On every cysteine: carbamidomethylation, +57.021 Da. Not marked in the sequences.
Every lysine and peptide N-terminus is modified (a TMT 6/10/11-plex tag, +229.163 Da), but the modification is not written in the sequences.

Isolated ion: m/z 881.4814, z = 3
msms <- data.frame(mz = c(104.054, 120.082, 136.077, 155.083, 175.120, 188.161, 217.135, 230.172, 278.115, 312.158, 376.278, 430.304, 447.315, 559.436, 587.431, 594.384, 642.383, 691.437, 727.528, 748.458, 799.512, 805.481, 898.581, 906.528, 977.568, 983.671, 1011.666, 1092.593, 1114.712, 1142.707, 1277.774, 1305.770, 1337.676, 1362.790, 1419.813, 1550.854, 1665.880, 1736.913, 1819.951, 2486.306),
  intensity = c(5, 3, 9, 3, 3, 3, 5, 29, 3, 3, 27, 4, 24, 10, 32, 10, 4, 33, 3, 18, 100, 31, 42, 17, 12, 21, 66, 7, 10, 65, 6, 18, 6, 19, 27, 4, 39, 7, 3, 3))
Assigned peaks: 376.278 [y1+] | 447.315 [y2+] | 594.384 [y3+] | 691.437 [y4+] | 748.458 [y5+] | 805.481 [y6+] | 906.528 [y7+] | 977.568 [y8+] | 1092.593 [y9+] | 1337.676 [y12+] | 587.431 [b1+] | 799.512 [b3+] | 898.581 [b4+] | 1011.666 [b5+] | 1142.707 [b6+] | 1305.770 [b7+] | 1362.790 [b8+] | 1419.813 [b9+] | 1550.854 [b10+] | 1665.880 [b11+] | 1736.913 [b12+] | 1819.951 [b13-H2O+] | 559.436 [a1+] | 983.671 [a5+] | 1114.712 [a6+] | 1277.774 [a7+] | 155.083 [int. GP] | 278.115 [int. YGG] | 312.158 [int. PDV] | 104.054 [immonium M] | 120.082 [immonium F] | 136.077 [immonium Y] | 230.172 [whole tag]
Peptide matches: {"KPDVIMYGGMDATGGPFAK": "99%"}
Modified residues: only the fixed ones
Theoretical neutral mass: 2641.4217 Da
Error: +0.3 ppm
Intensity explained: 97%
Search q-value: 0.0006
Protein's organism: Cupriavidus necator
Order not fixed by the main ion series: P2-D3

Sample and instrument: The sample comes from Cupriavidus necator H16. The sample: strain: H16; material: cells. The proteins underwent trypsin digestion. Mass spectrometer used: Q Exactive. Processing: isotope clusters collapsed and converted to charge 1; other peaks left as measured.